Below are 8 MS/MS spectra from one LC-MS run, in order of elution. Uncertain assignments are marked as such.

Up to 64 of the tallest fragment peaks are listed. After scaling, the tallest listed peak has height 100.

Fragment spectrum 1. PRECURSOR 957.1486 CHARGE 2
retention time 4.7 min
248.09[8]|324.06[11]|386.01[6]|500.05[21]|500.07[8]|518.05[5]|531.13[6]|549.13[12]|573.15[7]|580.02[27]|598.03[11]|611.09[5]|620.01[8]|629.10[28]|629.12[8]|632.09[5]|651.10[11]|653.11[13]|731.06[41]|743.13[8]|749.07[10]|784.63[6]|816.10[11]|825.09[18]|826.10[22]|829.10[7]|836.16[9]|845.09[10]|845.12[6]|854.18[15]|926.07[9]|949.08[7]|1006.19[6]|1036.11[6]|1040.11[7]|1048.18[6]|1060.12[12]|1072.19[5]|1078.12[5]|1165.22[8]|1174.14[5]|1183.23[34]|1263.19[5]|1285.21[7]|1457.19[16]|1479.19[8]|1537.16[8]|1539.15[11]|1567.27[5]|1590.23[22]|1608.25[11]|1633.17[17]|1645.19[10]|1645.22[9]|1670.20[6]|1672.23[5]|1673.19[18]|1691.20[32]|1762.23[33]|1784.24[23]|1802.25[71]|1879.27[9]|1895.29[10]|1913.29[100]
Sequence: not identified

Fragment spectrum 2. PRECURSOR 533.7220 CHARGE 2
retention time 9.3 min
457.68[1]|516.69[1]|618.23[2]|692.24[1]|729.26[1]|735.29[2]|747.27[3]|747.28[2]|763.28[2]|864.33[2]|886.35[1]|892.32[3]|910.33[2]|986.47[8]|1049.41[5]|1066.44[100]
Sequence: YREY[+79.9663]AER, probable
Peak identities: 618.23 (y4), 747.27 (y5), 692.24 (b4), 763.28 (b5), 892.32 (b6), 729.26 (y5-H2O), 886.35 (y6-NH3), 735.29 (a5), 864.33 (a6), 1066.44 (p)

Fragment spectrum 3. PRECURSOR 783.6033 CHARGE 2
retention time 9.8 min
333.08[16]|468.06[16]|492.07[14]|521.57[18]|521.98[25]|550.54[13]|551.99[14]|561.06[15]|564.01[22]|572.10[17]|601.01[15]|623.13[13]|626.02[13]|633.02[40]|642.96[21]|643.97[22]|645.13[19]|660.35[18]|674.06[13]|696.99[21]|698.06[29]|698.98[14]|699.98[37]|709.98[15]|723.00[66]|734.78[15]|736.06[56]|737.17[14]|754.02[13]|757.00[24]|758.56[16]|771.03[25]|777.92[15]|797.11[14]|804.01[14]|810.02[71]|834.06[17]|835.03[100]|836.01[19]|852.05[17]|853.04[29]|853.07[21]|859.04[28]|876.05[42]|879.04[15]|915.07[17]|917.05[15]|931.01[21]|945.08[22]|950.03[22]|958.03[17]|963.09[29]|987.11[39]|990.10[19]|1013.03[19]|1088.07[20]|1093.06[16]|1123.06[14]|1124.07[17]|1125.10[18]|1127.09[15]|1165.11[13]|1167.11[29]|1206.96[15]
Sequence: unassigned

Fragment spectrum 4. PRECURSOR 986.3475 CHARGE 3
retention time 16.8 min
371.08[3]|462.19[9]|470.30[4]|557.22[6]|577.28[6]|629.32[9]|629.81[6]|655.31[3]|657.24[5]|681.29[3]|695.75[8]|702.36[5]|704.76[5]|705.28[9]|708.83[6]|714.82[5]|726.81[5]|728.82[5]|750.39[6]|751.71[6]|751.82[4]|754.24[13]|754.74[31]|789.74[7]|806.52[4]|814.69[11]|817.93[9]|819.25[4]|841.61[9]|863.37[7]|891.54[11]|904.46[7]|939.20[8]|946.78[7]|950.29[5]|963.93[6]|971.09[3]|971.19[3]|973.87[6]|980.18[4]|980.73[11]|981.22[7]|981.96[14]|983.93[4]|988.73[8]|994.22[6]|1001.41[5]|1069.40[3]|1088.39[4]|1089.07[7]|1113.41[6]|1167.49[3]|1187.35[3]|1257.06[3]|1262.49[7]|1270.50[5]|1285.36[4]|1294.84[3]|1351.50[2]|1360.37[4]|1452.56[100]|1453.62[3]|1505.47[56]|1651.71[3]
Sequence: unassigned

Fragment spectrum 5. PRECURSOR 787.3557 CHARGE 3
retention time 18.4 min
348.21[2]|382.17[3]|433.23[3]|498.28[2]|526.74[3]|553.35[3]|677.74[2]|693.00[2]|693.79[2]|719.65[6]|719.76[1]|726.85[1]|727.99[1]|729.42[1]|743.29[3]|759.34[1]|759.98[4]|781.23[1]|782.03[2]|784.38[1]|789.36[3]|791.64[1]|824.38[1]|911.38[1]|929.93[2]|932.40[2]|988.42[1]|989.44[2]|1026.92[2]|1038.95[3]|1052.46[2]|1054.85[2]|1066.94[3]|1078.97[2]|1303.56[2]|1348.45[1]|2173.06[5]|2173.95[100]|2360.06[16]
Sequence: no confident match

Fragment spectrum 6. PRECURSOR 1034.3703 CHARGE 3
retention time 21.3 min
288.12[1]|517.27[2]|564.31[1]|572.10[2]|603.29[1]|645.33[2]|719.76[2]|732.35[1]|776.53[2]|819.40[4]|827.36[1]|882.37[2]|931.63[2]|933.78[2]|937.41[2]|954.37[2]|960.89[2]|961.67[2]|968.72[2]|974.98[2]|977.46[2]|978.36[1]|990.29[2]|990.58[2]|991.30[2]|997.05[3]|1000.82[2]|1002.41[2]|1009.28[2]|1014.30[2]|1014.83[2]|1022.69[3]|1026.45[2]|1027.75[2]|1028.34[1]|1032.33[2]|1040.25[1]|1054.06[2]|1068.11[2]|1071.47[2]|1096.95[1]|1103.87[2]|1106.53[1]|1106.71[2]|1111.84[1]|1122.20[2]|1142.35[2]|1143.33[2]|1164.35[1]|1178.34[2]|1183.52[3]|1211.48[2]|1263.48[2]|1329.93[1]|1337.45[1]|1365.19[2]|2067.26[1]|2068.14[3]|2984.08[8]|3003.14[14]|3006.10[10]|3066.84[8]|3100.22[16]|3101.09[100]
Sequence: not identified

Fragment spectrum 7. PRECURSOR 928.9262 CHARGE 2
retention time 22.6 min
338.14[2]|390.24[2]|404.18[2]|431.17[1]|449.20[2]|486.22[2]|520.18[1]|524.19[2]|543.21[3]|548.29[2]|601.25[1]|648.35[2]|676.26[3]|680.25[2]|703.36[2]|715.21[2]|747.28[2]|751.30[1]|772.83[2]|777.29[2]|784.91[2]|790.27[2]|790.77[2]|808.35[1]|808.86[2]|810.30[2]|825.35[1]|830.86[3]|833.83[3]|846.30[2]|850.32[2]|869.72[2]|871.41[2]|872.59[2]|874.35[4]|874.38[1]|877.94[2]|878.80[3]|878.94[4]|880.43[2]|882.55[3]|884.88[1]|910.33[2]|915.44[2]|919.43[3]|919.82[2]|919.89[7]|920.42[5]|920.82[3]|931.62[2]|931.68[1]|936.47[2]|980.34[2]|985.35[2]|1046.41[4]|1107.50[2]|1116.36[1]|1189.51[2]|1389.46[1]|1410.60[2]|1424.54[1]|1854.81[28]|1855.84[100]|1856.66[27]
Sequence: none found

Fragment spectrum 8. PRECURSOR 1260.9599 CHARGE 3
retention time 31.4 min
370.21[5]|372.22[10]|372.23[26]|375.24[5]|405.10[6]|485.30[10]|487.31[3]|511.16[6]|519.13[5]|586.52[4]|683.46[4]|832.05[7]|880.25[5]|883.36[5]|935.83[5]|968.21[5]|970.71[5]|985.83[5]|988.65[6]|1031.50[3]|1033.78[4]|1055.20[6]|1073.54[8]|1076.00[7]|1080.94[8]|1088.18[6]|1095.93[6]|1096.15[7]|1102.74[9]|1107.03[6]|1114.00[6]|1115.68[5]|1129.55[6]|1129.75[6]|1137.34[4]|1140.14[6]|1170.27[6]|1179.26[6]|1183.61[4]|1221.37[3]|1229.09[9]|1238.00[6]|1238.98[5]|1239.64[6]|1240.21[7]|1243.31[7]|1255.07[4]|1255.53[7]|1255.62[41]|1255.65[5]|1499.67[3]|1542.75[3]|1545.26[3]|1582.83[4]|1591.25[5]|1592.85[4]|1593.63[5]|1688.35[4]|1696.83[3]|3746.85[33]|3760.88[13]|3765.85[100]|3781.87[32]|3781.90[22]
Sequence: unknown

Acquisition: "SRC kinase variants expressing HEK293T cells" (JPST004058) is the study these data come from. The sample derives from Homo sapiens. Sample conditions: strain: HEK293T; material: cell lysate; extract: TiO2 phosphopeptide enrichment. enzyme=trypsin.